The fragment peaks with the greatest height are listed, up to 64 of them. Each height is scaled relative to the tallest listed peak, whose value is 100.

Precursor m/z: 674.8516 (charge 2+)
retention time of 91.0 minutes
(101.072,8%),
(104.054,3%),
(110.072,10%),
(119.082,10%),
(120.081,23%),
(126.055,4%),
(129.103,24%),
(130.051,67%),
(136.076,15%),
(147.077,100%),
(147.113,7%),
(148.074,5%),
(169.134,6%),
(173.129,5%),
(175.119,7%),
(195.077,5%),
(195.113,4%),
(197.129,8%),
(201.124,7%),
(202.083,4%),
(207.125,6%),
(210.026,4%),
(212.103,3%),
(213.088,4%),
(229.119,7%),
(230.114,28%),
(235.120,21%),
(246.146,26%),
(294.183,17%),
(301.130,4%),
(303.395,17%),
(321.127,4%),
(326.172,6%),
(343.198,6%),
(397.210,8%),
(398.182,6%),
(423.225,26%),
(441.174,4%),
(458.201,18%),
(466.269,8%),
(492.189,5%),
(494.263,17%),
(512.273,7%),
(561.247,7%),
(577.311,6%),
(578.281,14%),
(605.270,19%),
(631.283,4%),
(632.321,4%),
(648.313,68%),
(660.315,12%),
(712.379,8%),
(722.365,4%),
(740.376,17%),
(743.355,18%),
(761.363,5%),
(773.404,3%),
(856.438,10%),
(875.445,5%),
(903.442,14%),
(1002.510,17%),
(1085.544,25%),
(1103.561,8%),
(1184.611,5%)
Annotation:
y1 147.077
y1-NH3 130.051
b2 230.114
b4-NH3 423.225
y2 246.146
b9-H2O 1085.544
int PH 235.120
b6 740.376
b8 1002.510
imm. Y 136.076
b7 903.442
int PHYYV 660.315
imm. H 110.072
a6 712.379
b9 1103.561
imm. Q 101.072
int PHYY 561.247
int VT 201.124
y2-NH3 229.119
b3-NH3 326.172
int PHY 398.182
b3 343.198
b5 577.311
int PH-CO 207.125
b10-H2O 1184.611
int VT-CO 173.129
int PHYYVT 761.363
a7 875.445
b2-NH3 213.088
int HY 301.130
b6-H2O 722.365
b2-H2O 212.103
Best candidate: TQLPHYYVTVQ
Est. probability: 0.99
PTMs: none | Error: +4.7 ppm | Matched intensity: 58% | Bond coverage: 8 of 10 | Precursor neutral mass: 1347.689 Da | Cleavage: one end was not made by the enzyme

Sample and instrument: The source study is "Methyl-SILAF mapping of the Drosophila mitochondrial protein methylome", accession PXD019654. Material from Drosophila melanogaster was analysed. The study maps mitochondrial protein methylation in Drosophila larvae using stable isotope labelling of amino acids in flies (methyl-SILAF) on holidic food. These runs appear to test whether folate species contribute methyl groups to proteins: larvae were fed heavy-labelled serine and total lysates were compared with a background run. Digested with trypsin. Precursors were fragmented using HCD.